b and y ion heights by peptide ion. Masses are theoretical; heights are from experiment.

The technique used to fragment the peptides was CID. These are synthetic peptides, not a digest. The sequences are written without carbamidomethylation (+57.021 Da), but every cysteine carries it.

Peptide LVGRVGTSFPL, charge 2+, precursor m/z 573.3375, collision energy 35
[213.160 30] b2
[229.155 440] y2
[263.179 80] b5++
[376.223 80] y3
[426.282 30] b4
[438.751 30] y8++
[459.264 30] b9++
[463.255 10] y4
[467.261 20] y9++
[507.790 120] b10++
[516.795 30] y10++
[525.351 60] b5
[564.303 90] y5
[582.372 30] b6
[621.324 30] y6
[683.420 60] b7
[720.393 40] y7
[770.452 100] b8
[917.520 999] b9
[933.515 210] y9

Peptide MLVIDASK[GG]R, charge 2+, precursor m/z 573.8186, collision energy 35
[175.119 40] y1
[245.132 450] b2
[344.200 609] b3
[402.222 40] y6++
[417.257 110] y2
[451.756 509] y7++
[457.284 160] b4
[486.763 30] b8++
[504.289 230] y3
[508.298 110] y8++
[643.348 60] b6
[690.353 949] y5
[730.380 20] b7
[803.437 999] y6
[902.505 500] y7
[972.518 60] b8
[1015.589 20] y8

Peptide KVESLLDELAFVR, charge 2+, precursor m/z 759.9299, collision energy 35
[228.171 20] b2
[274.187 50] y2
[357.213 90] b3
[393.224 20] b7++
[421.256 210] y3
[425.227 20] y7++
[444.245 30] b4
[492.293 260] y4
[514.287 20] b9++
[557.329 230] b5
[605.377 270] y5
[646.348 20] y11++
[670.413 240] b6
[695.882 20] y12++
[734.420 659] y6
[785.440 340] b7
[849.446 799] y7
[914.483 100] b8
[962.531 999] y8
[1027.567 130] b9
[1075.615 250] y9
[1098.604 180] b10
[1162.647 500] y10
[1245.672 70] b11
[1291.689 659] y11
[1344.741 100] b12
[1390.758 320] y12

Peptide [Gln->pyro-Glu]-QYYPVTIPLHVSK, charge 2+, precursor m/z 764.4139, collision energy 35
[234.145 20] y2
[333.213 20] y3
[438.166 30] b3
[447.774 40] y8++
[470.272 50] y4
[535.219 100] b4
[545.835 589] y10++
[583.356 20] y5
[627.366 70] y11++
[634.287 150] b5
[680.409 999] y6
[691.361 10] b12++
[735.335 70] b6
[793.493 270] y7
[894.541 629] y8
[993.609 80] y9
[1090.662 180] y10
[1195.615 30] b10
[1294.683 80] b11
[1381.715 20] b12

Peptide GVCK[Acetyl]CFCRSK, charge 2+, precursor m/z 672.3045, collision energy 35
[234.145 30] y2
[317.128 200] b3
[349.176 20] y5++
[390.246 120] y3
[429.191 50] y6++
[477.685 30] b7++
[487.233 80] b4
[514.244 90] y7++
[550.277 180] y4
[555.736 30] b8++
[594.260 999] y8++
[599.252 40] b9++
[643.794 90] y9++
[647.264 90] b5
[697.345 250] y5
[794.332 60] b6
[857.376 450] y6
[954.363 50] b7
[1027.481 210] y7
[1110.464 130] b8
[1187.512 130] y8
[1197.496 140] b9

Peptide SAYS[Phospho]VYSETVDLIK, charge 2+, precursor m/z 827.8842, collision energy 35
[260.197 20] y2
[322.140 20] b3
[373.281 70] y3
[409.237 20] y7++
[488.308 180] y4
[489.138 40] b4
[587.376 70] y5
[588.207 90] b5
[667.318 50] y11++
[688.424 270] y6
[748.850 230] y12++
[751.270 80] b6
[784.368 220] y13++
[817.467 110] y7
[838.302 10] b7
[904.499 609] y8
[967.344 50] b8
[1067.562 999] y9
[1068.392 370] b9
[1166.630 90] y10
[1167.461 50] b10
[1333.629 70] y11
[1395.572 50] b12
[1508.656 100] b13